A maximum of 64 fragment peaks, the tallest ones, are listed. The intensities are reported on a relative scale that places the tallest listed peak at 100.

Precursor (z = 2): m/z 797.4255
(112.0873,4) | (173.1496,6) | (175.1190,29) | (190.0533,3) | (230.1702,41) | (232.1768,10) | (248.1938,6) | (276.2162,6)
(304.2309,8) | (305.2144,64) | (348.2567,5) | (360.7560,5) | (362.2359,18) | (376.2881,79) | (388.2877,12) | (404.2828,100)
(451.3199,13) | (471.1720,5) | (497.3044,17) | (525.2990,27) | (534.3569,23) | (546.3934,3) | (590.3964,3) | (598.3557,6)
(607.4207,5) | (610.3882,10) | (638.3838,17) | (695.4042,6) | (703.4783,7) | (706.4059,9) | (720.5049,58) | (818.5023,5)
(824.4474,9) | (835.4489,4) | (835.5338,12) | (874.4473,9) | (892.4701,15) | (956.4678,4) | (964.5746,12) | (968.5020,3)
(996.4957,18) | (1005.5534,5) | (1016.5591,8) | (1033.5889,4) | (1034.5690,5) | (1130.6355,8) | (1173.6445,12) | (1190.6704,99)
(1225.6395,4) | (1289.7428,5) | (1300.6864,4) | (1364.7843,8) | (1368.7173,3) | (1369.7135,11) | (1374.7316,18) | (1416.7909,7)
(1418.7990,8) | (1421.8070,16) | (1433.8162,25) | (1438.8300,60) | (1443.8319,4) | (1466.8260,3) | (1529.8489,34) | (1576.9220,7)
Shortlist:
* (+304.21)-GYIGEGDM(+15.99)K(+304.21)	strong, 90%
Modifications: a TMTpro tag on the N-terminus, oxidation on M8 and a TMTpro tag on K9 | Formula: C57[13C]14H114N12[15N]4O22S | Mass error: -0.1 ppm | Source protein: Acyl-coenzyme A thioesterase 8 (ACOT8, O14734) | Observed mass: 1592.836 Da | Residues the ladder does not order: G6-D7
What each peak is: intact tag (305.2144), b1+ (362.2359), y1+ (451.3199), a2+ (497.3044), b2+ (525.2990), y2-CH4SO+ (534.3569), y2+ (598.3557), a3+ (610.3882), b3+ (638.3838), b4+ (695.4042), y4-CH4SO+ (706.4059), b5+ (824.4474), y5-CH4SO+ (835.4489), y6-CH4SO+ (892.4701), y6+ (956.4678), a7+ (968.5020), b7+ (996.4957), y7-CH4SO+ (1005.5534)

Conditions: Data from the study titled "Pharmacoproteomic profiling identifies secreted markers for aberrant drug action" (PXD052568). The origin of the sample is Homo sapiens. Secretome or cell samples prepared by SP3 with trypsin/LysC digestion, TMT or TMTpro labelling, and high-pH reversed-phase fractionation. Nano-LC C18 (50 cm) separation, data-dependent HCD on Q Exactive or Orbitrap Fusion Lumos. The protease here was trypsin.